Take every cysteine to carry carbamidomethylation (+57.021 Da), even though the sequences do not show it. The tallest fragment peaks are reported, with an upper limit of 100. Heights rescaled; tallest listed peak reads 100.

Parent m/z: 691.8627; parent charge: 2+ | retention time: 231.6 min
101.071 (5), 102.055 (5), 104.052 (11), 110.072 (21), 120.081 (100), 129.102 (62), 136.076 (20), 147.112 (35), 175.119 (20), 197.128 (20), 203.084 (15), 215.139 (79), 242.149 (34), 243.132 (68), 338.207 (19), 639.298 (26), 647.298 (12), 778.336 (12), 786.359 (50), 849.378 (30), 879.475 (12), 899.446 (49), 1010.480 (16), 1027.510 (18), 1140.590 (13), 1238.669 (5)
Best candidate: ELLQLFSEFEK
ID confidence: almost certain
Precursor mass error: -1.5 ppm
Explained intensity: 77%
Bonds covered: 6 of 10
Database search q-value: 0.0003
Species: Pseudomonas putida
Precursor neutral mass: 1381.711 Da
Residues the ladder does not order: E1-L2, S7-E10
Annotated peaks:
| m/z | ion |
|---|---|
| 101.071 | imm. Q |
| 102.055 | a1 |
| 120.081 | imm. F |
| 129.102 | y1-H2O |
| 147.112 | y1 |
| 215.139 | a2 |
| 242.149 | internal LQ |
| 243.132 | b2 |
| 338.207 | b3-H2O |
| 639.298 | y5 |
| 786.359 | y6 |
| 899.446 | y7 |
| 1010.480 | y8-NH3 |
| 1027.510 | y8 |
| 1140.590 | y9 |

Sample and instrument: This sample is of Pseudomonas putida KT2440 origin. The sample: strain: PaW85 (KT2440 isogenic); material: whole cells; genotype: truA deletion; medium: M9 glucose + casamino acids; time: mid-log phase. Digestion enzyme: trypsin. The mass spectrometer used for acquisition was LTQ Orbitrap XL.